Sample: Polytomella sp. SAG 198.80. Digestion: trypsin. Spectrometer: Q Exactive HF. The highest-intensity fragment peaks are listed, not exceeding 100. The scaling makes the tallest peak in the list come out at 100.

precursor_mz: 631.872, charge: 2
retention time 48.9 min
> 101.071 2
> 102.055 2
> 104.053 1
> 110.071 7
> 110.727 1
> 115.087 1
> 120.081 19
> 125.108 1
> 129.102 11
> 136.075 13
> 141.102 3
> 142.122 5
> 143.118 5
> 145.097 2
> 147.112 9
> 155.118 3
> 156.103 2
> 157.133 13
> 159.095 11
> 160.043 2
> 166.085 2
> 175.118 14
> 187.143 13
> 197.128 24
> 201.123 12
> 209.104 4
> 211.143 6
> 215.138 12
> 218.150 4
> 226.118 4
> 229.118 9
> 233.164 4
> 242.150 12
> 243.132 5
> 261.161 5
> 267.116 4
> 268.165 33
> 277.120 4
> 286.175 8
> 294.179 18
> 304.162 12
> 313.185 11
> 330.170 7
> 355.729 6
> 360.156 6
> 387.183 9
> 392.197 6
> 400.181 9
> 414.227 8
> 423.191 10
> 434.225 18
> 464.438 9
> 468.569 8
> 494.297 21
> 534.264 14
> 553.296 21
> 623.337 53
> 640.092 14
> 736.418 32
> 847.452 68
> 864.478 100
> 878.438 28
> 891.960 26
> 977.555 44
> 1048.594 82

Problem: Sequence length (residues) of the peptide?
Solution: The peptide is 11 residues long.

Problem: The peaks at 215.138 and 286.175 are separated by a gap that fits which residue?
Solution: Spacing 71.037 -> alanine (A), residue mass 71.037.

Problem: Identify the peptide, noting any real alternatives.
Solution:
1. LTAIQIESIFK, 99%

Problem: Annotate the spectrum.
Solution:
m/z 101.071: imm(Q)
m/z 102.055: imm(E)
m/z 120.081: imm(F)
m/z 129.102: y1-H2O
m/z 147.112: y1
m/z 187.143: a2
m/z 197.128: b2-H2O
m/z 201.123: internal-SI
m/z 215.138: b2
m/z 233.164: internal-IF-CO
m/z 242.150: internal-IQ
m/z 243.132: internal-IE
m/z 261.161: internal-IF
m/z 268.165: b3-H2O
m/z 286.175: b3
m/z 294.179: y2
m/z 313.185: internal-AIQ
m/z 494.297: y4
m/z 623.337: y5
m/z 736.418: y6
m/z 847.452: y7-NH3
m/z 864.478: y7
m/z 977.555: y8
m/z 1048.594: y9

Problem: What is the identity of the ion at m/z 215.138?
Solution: The identity of the m/z 215.138 peak is b2: the first 2 residues (LT), charge 1+.

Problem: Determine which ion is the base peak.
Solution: The peak at m/z 864.478 is the ion y7, which here means the last 7 residues (QIESIFK), charge 1+.

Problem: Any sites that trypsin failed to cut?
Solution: There are none.